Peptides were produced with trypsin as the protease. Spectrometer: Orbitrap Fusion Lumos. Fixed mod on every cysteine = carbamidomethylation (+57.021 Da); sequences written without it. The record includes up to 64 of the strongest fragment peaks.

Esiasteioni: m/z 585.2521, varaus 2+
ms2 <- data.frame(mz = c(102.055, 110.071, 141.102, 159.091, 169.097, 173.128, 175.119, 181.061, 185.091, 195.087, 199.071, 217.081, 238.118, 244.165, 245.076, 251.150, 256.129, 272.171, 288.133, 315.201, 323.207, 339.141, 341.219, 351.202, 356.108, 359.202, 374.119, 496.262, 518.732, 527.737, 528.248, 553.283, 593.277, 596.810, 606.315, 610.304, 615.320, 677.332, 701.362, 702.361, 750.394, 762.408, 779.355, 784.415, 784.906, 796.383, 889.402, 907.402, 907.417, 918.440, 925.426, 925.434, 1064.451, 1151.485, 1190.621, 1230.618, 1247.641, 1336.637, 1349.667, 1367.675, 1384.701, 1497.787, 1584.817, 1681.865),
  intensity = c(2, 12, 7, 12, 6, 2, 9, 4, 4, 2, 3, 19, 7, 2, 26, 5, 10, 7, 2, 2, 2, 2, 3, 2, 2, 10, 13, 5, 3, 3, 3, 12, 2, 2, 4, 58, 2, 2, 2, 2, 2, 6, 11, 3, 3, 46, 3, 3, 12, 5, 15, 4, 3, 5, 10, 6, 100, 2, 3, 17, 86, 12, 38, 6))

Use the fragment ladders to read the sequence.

Precursor (2+) at m/z 585.2521: neutral mass 1168.490 Da.

y ions read from the C-terminal end; the starting point is water plus a proton (19.018):
y1 175.119: +156.101 = R
y2 272.171: +97.052 = P
y3 359.202: +87.031 = S
y4 496.262: +137.060 = H
y5 553.283: +57.021 = G
y6 610.304: +57.021 = G
y7 796.383: +186.079 = W
y8 925.426: +129.043 = E
Taking the last y ion from MH+ leaves 244.07 = possibly D + E, or M(+15.99) + P

In the b series, reading runs from the N-terminus and begins at a proton (1.007):
b2 245.076: +244.069 = possibly D + E, or M(+15.99) + P
b3 374.119: +129.043 = E

Together the steps give (244.069 Da)EWGGHSPR, with each open stretch written as its mass.

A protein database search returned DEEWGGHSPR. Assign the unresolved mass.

DE accounts for the 244.069 gap (calc. 244.070).
Total: 1168.490 Da calculated, 1168.490 Da from the precursor.

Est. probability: 99%
Fragment annotation: 175.12 is y1 +R, 272.17 is y2 +P, 359.20 is y3 +S, 496.26 is y4 +H, 553.28 is y5 +G, 610.30 is y6 +G, 796.38 is y7 +W, 925.43 is y8 +E, 527.74 is y9 2+ +E, 245.08 is b2 +DE, 374.12 is b3 +E, 593.28 is y6-NH3, 779.36 is y7-NH3, 907.42 is y8-H2O, 518.73 is y9-H2O 2+, 356.11 is b3-H2O, 217.08 is a2, 185.09 is internal-SP, 195.09 is internal-GH, 339.14 is internal-GGHS, 102.06 is imm. E, 110.07 is imm. H, 159.09 is imm. W